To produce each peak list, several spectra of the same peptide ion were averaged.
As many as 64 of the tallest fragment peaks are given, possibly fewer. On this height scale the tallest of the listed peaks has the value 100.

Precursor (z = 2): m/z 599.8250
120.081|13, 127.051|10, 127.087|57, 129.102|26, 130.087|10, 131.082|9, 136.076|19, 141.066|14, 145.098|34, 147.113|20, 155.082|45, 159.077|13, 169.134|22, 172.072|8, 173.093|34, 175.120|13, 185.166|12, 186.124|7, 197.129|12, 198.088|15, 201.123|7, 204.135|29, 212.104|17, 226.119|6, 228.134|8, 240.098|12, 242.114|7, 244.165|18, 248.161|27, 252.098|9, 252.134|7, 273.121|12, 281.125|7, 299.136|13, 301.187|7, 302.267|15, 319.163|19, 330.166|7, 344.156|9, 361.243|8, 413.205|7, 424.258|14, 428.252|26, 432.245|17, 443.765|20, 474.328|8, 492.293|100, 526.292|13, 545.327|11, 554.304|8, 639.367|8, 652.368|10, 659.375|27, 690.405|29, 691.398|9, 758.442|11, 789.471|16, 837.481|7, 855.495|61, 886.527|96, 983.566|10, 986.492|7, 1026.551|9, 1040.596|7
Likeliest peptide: ATGNPVNLLDGK
Certainty: 99%
Competing matches: none close
Modifications: none; Theoretical neutral mass: 1197.6354 Da; Matched intensity: 39%; Protein match: Inner membrane lipoprotein DcrB (dcrB, P0AEE1); Protein's organism: Escherichia coli
Fragment ions:
y1-H2O: 129.102
y1-NH3: 130.087
a2: 145.098
y1: 147.113
b2-H2O: 155.082
b2: 173.093
y2-H2O: 186.124
y2: 204.135
b3-H2O: 212.104
internal-TGN: 273.121
y3: 319.163
b4: 344.156
internal-PVNL: 424.258
y8^2: 428.252
y4: 432.245
y5: 545.327
internal-PVNLLD: 652.368
y6: 659.375
y7: 758.442
y8-H2O: 837.481
y8: 855.495
y10: 1026.551

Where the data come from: Sample origin: Escherichia coli. Frag. method: HCD.